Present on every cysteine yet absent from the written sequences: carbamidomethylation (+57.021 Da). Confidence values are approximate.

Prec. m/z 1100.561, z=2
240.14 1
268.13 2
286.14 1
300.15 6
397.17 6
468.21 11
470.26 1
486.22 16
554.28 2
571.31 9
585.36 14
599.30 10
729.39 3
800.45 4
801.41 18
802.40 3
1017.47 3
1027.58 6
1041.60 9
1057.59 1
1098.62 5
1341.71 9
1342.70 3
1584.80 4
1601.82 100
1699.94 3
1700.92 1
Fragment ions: y5 585.36; y8 +SGA 800.45; y11 +GGL 1027.58; y12 +A 1098.62; y15 +GGE 1341.71; y17 +PY 1601.82; y17(2+) 801.41; b3 +EGV 286.14; b5 +EA 486.22; b6 +L 599.30; b3-H2O 268.13; b4-H2O 397.17; b5-H2O 468.21; a6 571.31; VEA internal 300.15
Matches:
* EGVEALPYGGEAGGLSGAPVLEK	0.90
Elemental formula: C97H154N24O34
Calculated monoisotopic mass: 2199.1059 Da
Bonds covered: 8 of 22
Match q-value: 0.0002
From protein: Dihydroorotate dehydrogenase (quinone) (pyrD, Q88L40)
Protein's organism: Pseudomonas putida
Neutral mass: 2199.107 Da
Residues the ladder does not order: E1-V3, E4-A5, P7-Y8, G9-E11, G13-L15, S16-A18, P19-K23

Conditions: The sample was prepared from Pseudomonas putida KT2440. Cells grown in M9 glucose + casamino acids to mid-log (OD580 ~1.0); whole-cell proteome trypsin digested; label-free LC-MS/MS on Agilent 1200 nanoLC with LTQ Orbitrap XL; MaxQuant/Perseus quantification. Conditions of this sample: strain: PaW85 (KT2440 isogenic); material: whole cells; genotype: truA deletion; medium: M9 glucose + casamino acids; time: mid-log phase. Enzymatic digestion was performed using trypsin. Data were collected on LTQ Orbitrap XL.